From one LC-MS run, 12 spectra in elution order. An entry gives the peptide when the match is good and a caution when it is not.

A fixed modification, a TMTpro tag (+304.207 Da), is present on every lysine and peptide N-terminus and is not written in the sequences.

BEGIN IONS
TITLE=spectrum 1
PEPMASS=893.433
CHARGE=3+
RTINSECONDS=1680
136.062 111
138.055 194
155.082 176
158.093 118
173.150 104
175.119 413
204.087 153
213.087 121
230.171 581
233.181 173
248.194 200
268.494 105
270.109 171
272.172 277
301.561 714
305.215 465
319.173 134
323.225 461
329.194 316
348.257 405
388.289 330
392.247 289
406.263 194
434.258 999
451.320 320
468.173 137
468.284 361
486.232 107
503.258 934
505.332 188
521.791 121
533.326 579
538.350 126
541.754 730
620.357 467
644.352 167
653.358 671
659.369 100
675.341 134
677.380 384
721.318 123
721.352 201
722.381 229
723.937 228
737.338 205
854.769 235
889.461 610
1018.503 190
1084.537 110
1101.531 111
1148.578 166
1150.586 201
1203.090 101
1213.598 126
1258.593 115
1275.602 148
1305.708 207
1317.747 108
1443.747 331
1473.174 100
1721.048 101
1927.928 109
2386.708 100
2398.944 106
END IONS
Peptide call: EVSGPN[Deamidated]ET[Phospho]SSPGSEKPSGSR
Confidence: 90%
Explained intensity: 47%
Protein's organism: Mus musculus
Precursor neutral mass: 2677.277 Da
Annotation: internal GP = 155.082, y1-NH3 = 158.093, y1 = 175.119, internal PN[Deamidated] = 213.087, internal GPN[Deamidated] = 270.109, tag ion = 305.215, y3 = 319.173, a1 = 406.263, b1 = 434.258, y6++ = 468.284, y5-NH3 = 486.232, y5 = 503.258, a2 = 505.332, b2 = 533.326, b3 = 620.357, y10-H2O++ = 644.352, y10++ = 653.358, b4-H2O = 659.369, b4 = 677.380, b6 = 889.461, b7 = 1018.503, b8-H3PO4 = 1101.531, b10-H3PO4 = 1275.602, y10 = 1305.708

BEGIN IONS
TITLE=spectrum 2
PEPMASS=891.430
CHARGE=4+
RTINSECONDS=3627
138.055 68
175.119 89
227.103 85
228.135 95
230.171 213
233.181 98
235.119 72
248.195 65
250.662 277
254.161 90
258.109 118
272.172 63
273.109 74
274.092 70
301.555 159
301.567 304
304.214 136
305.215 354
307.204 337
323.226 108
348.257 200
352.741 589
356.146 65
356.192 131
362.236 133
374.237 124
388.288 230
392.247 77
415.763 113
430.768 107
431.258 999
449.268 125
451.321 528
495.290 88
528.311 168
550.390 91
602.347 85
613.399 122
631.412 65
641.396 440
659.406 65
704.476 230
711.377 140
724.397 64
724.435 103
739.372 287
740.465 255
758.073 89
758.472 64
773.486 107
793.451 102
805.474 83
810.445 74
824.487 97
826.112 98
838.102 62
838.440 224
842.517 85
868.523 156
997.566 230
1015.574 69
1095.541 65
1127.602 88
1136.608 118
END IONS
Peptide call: GS[Phospho]PIVQEPEEAS[Phospho]EPKEESS[Phospho]PRK
Confidence: 95%
Explained intensity: 56%
Protein's organism: Mus musculus
Precursor neutral mass: 3561.691 Da
Annotation: internal EP = 227.103, internal VQ = 228.135, internal PR = 254.161, internal QE = 258.109, y2++ = 304.214, tag ion = 305.215, y3++ = 352.741, internal EPE = 356.146, b1 = 362.236, y5-H3PO4++ = 430.768, b2-H3PO4 = 431.258, y1 = 451.321, y6-H3PO4++ = 495.290, b3-H3PO4 = 528.311, b4-H3PO4 = 641.396, internal EPK = 659.406, y3 = 704.476, a4 = 711.377, b4 = 739.372, b5-H3PO4 = 740.465, a5 = 810.445, y9-H3PO4++ = 824.487, b5 = 838.440, b6-H3PO4 = 868.523, b7-H3PO4 = 997.566, b7 = 1095.541

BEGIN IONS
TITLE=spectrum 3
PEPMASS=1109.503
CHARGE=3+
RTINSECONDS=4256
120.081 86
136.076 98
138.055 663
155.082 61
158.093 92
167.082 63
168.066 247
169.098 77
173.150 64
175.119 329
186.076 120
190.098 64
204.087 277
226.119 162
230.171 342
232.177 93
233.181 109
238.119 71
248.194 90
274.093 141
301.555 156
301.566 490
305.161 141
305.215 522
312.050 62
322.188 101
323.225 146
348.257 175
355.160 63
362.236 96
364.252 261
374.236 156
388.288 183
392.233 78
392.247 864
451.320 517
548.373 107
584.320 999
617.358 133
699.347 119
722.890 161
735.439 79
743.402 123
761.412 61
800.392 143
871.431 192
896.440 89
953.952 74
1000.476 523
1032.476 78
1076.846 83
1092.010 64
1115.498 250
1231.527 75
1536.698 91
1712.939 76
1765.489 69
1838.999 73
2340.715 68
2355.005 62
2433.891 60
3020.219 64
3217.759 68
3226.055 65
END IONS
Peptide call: SPQGSS[Phospho]ESTSSDKEDDEATDYVFR at M+1
Confidence: 60%
Alternatives: SPQGSSES[Phospho]TSSDKEDDEATDYVFR at M+1 20%; SPQGSSEST[Phospho]SSDKEDDEATDYVFR at M+1 5%; SPQGSSESTSS[Phospho]DKEDDEATDYVFR at M+1 5%
Positional isomers that this scan does not fully resolve.
Protein's organism: Mus musculus
Precursor neutral mass: 3325.487 Da (M+1 peak)
Annotation under the best match: imm. F = 120.081, imm. Y = 136.076, y1-NH3 = 158.093, y1 = 175.119, internal PQ = 226.119, y2-NH3 = 305.161, tag ion = 305.215, y2 = 322.188, a1 = 364.252, b1 = 392.247, y4 = 584.320, b3 = 617.358, y5 = 699.347, b5-H2O = 743.402, b5 = 761.412, y6 = 800.392, y7 = 871.431, y12++ = 896.440, y13++ = 953.952, y8 = 1000.476, y15-NH3++ = 1032.476, y9 = 1115.498

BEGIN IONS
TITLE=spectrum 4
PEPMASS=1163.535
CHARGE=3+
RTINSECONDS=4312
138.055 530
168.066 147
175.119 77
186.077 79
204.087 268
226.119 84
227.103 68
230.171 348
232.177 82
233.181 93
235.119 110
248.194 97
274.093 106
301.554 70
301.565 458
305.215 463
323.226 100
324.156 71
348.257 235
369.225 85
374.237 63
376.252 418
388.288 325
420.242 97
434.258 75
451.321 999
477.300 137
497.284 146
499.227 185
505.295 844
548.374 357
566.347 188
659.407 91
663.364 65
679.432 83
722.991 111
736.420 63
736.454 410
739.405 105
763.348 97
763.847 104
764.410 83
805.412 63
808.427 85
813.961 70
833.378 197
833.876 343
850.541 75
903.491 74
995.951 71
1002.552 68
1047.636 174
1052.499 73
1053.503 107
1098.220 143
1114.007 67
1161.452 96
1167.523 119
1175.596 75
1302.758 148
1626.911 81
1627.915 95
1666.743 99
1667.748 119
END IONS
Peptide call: AEPHS[Phospho]EDDSRDAS[Phospho]PPEPASPTIGLDK at M+2
Confidence: 90%
Explained intensity: 44%
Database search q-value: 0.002
Protein's organism: Mus musculus
Precursor neutral mass: 3487.583 Da (M+2 peak)
Annotation: tag ion = 305.215, internal PPE = 324.156, a1 = 348.257, b1 = 376.252, y1 = 451.321, a2 = 477.300, b2 = 505.295, y2 = 566.347, y3 = 679.432, y4 = 736.454, b4 = 739.405, b11-H3PO4++ = 763.348, b11-H3PO4++ isotope = 763.847, b5-H3PO4 = 808.427, y7 = 1047.636, b7-H3PO4 = 1052.499, b7-H3PO4 isotope = 1053.503, b8-H3PO4 = 1167.523, y10 = 1302.758

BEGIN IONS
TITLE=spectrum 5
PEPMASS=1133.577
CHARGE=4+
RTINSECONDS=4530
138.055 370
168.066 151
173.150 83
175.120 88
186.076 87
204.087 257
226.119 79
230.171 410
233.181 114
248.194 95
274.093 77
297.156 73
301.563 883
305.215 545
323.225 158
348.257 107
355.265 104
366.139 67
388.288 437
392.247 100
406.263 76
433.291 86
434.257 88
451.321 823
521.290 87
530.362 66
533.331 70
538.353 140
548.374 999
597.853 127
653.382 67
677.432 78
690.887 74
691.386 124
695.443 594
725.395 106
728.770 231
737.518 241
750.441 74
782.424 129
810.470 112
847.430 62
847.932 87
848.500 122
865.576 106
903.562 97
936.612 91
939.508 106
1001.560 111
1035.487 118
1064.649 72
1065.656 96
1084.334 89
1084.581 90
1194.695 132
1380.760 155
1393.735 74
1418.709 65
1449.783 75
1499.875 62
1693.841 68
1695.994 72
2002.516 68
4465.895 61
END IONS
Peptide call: KGAAEEADS[Phospho]EDS[Phospho]DAEEKPVKQEDFPK at M+1
Confidence: 99%
Explained intensity: 51%
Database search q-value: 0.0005
Protein's organism: Mus musculus
Precursor neutral mass: 4530.279 Da (M+1 peak)
Annotation: tag ion = 305.215, b3++ = 433.291, y1 = 451.321, y2-H2O = 530.362, b5++ = 533.331, y2 = 548.374, b6++ = 597.853, y3-H2O = 677.432, b8++ = 690.887, b8++ isotope = 691.386, y3 = 695.443, b9-H3PO4++ = 725.395, b1 = 737.518, y7++ = 750.441, y4 = 810.470, b11-H3PO4++ = 847.430, b11-H3PO4++ isotope = 847.932, y9++ = 848.500, b3 = 865.576, b4 = 936.612, y5 = 939.508, internal PVKQED = 1001.560, y10++ = 1064.649, b5 = 1065.656, b6 = 1194.695, b8 = 1380.760, b9-H3PO4 = 1449.783, y7 = 1499.875, b11-H3PO4 = 1693.841, y9 = 1695.994

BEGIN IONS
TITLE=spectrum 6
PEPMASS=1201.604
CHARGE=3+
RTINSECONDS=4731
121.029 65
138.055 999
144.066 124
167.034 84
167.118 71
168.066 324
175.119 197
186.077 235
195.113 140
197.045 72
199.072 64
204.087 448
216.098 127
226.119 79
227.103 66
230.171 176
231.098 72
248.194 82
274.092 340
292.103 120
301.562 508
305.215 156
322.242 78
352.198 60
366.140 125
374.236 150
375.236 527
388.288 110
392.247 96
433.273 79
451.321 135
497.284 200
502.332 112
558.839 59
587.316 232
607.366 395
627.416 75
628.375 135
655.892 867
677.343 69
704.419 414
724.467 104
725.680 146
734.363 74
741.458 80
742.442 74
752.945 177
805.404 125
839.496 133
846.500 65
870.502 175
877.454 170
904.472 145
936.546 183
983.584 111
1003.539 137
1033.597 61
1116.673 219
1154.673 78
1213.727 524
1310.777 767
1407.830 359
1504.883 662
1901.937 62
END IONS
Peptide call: no confident match
Precursor neutral mass: 3601.790 Da

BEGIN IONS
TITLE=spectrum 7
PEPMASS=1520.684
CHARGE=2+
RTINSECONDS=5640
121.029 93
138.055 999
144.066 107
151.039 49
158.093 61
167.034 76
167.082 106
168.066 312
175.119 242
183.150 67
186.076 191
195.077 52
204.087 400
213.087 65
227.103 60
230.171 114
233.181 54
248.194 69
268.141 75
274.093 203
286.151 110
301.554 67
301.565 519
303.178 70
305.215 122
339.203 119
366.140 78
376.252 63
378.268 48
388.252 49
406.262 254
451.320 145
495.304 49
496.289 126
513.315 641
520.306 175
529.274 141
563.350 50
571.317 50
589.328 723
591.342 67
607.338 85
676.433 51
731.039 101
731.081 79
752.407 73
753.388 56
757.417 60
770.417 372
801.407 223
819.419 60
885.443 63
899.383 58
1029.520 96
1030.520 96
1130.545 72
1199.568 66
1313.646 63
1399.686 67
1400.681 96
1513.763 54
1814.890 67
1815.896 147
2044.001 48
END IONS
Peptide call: TNS[Phospho]PDLDSQSLSLS[Phospho]SGTDQEPLQR at M+1
Confidence: 70%
Alternatives: TNS[Phospho]PDLDSQSLS[Phospho]LSSGTDQEPLQR at M+1 10%; TNS[Phospho]PDLDS[Phospho]QSLSLSSGTDQEPLQR at M+1 10%
Positional isomers that this scan does not fully resolve.
Protein's organism: Mus musculus
Precursor neutral mass: 3039.353 Da (M+1 peak)
Annotation under the best match: y1-NH3 = 158.093, y1 = 175.119, y2-NH3 = 286.151, y2 = 303.178, tag ion = 305.215, internal PLQ = 339.203, a1 = 378.268, b1 = 406.262, y4-H2O = 495.304, y4-NH3 = 496.289, y4 = 513.315, b2 = 520.306, b3-H3PO4 = 589.328, y6-H2O = 752.407, y6-NH3 = 753.388, y6 = 770.417, b5-H3PO4 = 801.407, y7 = 885.443, b5 = 899.383, b7-H3PO4 = 1029.520, b7-H3PO4 isotope = 1030.520, y10 = 1130.545, y11-H3PO4 = 1199.568, y13-H3PO4 = 1399.686, y13-H3PO4 isotope = 1400.681, y17-H3PO4 = 1814.890, y17-H3PO4 isotope = 1815.896

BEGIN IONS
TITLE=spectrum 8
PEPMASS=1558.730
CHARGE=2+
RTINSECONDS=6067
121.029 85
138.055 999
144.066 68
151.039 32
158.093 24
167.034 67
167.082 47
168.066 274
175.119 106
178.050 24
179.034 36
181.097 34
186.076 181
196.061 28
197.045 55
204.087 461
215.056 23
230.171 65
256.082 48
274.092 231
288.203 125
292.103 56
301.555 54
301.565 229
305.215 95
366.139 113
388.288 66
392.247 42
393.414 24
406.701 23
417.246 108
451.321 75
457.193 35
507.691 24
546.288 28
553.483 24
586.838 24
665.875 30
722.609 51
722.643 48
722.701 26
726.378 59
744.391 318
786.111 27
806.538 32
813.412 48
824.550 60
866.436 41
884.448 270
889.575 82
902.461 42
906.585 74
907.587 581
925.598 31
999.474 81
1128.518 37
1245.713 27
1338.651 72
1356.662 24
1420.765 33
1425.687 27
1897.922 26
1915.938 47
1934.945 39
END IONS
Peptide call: SKTPPS[Phospho]NLS[Phospho]PIEDAS[Phospho]PTEELR
Confidence: 50%
Alternatives: SKT[Phospho]PPS[Phospho]NLSPIEDAS[Phospho]PTEELR 35%; SKT[Phospho]PPSNLS[Phospho]PIEDAS[Phospho]PTEELR 10%
Positional isomers that this scan does not fully resolve.
Protein's organism: Mus musculus
Precursor neutral mass: 3115.445 Da
Annotation under the best match: y1-NH3 = 158.093, y1 = 175.119, y2 = 288.203, tag ion = 305.215, b1 = 392.247, y3 = 417.246, internal PTEE = 457.193, y4 = 546.288, y6-H2O = 726.378, y6 = 744.391, b2-H2O = 806.538, y7-H3PO4 = 813.412, b2 = 824.550, y8-H3PO4 = 884.448, b3-H2O = 907.587, b3 = 925.598, y9-H3PO4 = 999.474, y10-H3PO4 = 1128.518, y12-H3PO4 = 1338.651

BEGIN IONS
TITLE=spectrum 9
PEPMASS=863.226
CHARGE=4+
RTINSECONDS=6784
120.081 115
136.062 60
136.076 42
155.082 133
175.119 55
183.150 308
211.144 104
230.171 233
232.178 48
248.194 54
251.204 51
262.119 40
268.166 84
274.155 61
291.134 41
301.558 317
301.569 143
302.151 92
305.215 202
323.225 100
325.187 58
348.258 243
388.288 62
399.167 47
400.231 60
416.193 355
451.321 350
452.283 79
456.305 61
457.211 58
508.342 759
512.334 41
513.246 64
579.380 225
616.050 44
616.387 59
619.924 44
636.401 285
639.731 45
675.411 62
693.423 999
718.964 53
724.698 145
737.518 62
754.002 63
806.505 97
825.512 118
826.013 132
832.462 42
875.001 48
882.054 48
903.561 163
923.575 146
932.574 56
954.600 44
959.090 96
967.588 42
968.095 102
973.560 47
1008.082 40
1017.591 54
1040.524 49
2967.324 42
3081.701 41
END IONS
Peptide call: KKS[Phospho]QS[Phospho]VDITAPGFNPLGGAGK at M+1
Confidence: 60%
Alternatives: KKS[Phospho]QSVDIT[Phospho]APGFNPLGGAGK at M+1 25%; KKS[Phospho]Q[Deamidated]S[Phospho]VDITAPGFNPLGGAGK 5%
Protein's organism: Mus musculus
Precursor neutral mass: 3448.875 Da (M+1 peak)
Annotation under the best match: imm. F = 120.081, internal PG = 155.082, internal PL-CO = 183.150, internal PL = 211.144, internal FN = 262.119, internal PLG = 268.166, internal PGF = 302.151, tag ion = 305.215, internal NPL = 325.187, internal PGFN = 416.193, y1 = 451.321, y7++ = 452.283, y2 = 508.342, internal PGFNP = 513.246, y3 = 579.380, b3-H3PO4++ = 619.924, y4 = 636.401, y5 = 693.423, b1 = 737.518, y6 = 806.505, y7 = 903.561

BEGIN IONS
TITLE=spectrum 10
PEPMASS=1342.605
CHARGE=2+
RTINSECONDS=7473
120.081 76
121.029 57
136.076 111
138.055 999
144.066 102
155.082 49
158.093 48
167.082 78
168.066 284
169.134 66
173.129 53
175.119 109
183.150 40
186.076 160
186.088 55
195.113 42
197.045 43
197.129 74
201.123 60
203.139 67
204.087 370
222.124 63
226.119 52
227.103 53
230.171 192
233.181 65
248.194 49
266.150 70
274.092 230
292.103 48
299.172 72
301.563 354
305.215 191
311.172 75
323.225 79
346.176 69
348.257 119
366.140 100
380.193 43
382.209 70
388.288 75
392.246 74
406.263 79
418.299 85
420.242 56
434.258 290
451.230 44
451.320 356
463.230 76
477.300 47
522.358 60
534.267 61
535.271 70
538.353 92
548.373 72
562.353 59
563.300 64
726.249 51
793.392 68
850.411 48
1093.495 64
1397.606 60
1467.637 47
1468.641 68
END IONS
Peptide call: EETEGNESSEATS[Phospho]PVNAIYSLA at M+2
Confidence: 70%
Alternatives: EETEGNESSEAT[Phospho]SPVNAIYSLA at M+2 5%
Positional isomers that this scan does not fully resolve.
Precursor neutral mass: 2683.195 Da (M+2 peak)
Annotation under the best match: imm. Y = 136.076, y2 = 203.139, tag ion = 305.215, a1 = 406.263, b1 = 434.258, b2 = 563.300, b4 = 793.392, b5 = 850.411, b7 = 1093.495, b11 = 1467.637, b11 isotope = 1468.641

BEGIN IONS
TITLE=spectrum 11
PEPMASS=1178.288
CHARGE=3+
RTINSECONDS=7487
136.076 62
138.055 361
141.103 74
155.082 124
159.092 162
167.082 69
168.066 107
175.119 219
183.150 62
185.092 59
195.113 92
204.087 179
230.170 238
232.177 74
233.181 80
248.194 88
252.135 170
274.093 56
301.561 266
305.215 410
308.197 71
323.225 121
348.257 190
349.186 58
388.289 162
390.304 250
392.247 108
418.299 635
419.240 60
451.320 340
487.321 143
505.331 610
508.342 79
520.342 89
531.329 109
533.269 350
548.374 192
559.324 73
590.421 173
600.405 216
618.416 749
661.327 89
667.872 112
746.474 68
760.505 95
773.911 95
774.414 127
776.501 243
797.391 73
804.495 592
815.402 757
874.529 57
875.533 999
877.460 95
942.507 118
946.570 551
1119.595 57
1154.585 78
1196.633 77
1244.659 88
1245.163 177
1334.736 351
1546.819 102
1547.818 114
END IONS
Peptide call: LSLWAAPPGPPLSGGLS[Phospho]PDSKPGGAPSSSR at M+1
Confidence: 70%
Alternatives: LSLWAAPPGPPLS[Phospho]GGLSPDSKPGGAPSSSR at M+1 20%
Positional isomers that this scan does not fully resolve.
Protein's organism: Mus musculus
Precursor neutral mass: 3531.842 Da (M+1 peak)
Annotation under the best match: internal PG = 155.082, imm. W = 159.092, internal PS-H2O = 167.082, y1 = 175.119, internal PS = 185.092, internal PP = 195.113, internal PPG = 252.135, tag ion = 305.215, internal PPL = 308.197, y3 = 349.186, a1 = 390.304, b1 = 418.299, b2-H2O = 487.321, b2 = 505.331, internal SK = 520.342, y5 = 533.269, internal PPGPPL = 559.324, a3 = 590.421, b3-H2O = 600.405, b3 = 618.416, y7 = 661.327, y11++ = 667.872, y13++ = 773.911, y13++ isotope = 774.414, a4 = 776.501, y9-H2O = 797.391, b4 = 804.495, y9 = 815.402, b5 = 875.533, b6 = 946.570, y24-H3PO4++ = 1244.659, y24-H3PO4++ isotope = 1245.163, y11 = 1334.736, y13 = 1546.819, y13 isotope = 1547.818

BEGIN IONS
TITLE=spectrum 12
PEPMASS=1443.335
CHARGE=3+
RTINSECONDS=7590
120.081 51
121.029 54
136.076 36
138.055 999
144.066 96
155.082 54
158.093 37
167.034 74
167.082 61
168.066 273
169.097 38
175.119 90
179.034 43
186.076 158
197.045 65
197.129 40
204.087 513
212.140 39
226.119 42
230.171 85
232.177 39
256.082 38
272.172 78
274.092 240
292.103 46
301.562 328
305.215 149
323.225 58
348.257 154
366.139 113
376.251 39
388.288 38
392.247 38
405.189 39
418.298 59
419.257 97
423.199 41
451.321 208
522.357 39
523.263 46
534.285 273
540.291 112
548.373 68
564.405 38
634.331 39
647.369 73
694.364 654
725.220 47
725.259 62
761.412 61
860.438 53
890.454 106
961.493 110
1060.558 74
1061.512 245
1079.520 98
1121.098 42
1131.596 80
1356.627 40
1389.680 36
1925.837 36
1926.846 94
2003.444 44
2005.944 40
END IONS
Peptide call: NDINEAVALLTNERPGLDYGGYEPM[Oxidation]DSGGPS[Phospho]PGPGGGPR at M+1
Confidence: 85%
Explained intensity: 33%
Protein's organism: Mus musculus
Precursor neutral mass: 4326.983 Da (M+1 peak)
Annotation: imm. Y = 136.076, y1-NH3 = 158.093, y1 = 175.119, y2 = 272.172, tag ion = 305.215, b1 = 419.257, internal PGPGGG = 423.199, y6-NH3 = 523.263, b2 = 534.285, y6 = 540.291, b3 = 647.369, y8 = 694.364, b4 = 761.412, y10-H3PO4 = 860.438, b5 = 890.454, b6 = 961.493, b7 = 1060.558, y13-H3PO4 = 1061.512, b8 = 1131.596

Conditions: Source species: Mus musculus. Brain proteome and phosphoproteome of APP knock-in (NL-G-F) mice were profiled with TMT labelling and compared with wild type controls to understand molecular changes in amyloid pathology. Sample conditions: material: brain. Digest: trypsin. Instrument: Q Exactive HF (fragmentation by HCD).